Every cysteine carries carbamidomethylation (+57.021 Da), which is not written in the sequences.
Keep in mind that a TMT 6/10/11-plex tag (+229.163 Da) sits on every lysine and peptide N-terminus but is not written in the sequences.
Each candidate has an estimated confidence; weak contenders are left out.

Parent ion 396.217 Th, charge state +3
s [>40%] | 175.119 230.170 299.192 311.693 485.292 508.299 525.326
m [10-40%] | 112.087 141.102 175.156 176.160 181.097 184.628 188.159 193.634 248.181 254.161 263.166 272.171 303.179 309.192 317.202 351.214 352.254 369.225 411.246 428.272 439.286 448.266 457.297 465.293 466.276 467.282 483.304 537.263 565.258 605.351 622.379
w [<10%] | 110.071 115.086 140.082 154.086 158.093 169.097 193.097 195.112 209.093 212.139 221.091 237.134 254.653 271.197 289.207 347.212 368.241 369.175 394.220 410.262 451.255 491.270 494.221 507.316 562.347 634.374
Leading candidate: S[Phospho]PAPRPPR, almost certain
Chemical formula: C46[13C]4H85N15[15N]O15P
Explained intensity: 49%
Backbone bonds with an ion: 6 of 7
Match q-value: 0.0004
Precursor neutral mass: 1185.629 Da
Order taken from the database: S1-P2
Fragment matches: 175.119 y1, 272.171 y2, 369.225 y3, 525.326 y4, 263.166 y4 2+, 622.379 y5, 311.693 y5 2+, 347.212 y6 2+, 494.221 b2, 565.258 b3, 158.093 y1-NH3, 254.161 y2-H2O, 351.214 y3-H2O, 507.316 y4-H2O, 508.299 y4-NH3, 254.653 y4-NH3 2+, 605.351 y5-NH3, 303.179 y5-NH3 2+, 467.282 b3-H3PO4, 369.175 a1, 537.263 a3, 448.266 PRPP internal, 112.087 immonium R-NH3, 230.170 whole tag

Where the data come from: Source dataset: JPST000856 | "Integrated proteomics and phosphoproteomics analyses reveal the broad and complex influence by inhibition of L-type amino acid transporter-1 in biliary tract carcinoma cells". Source species: Homo sapiens. Sample details: strain: KKU-213; material: biliary tract cancer cells; extract: IMAC phosphopeptide enrichment. Proteolysis was carried out with trypsin. Recorded on Q Exactive.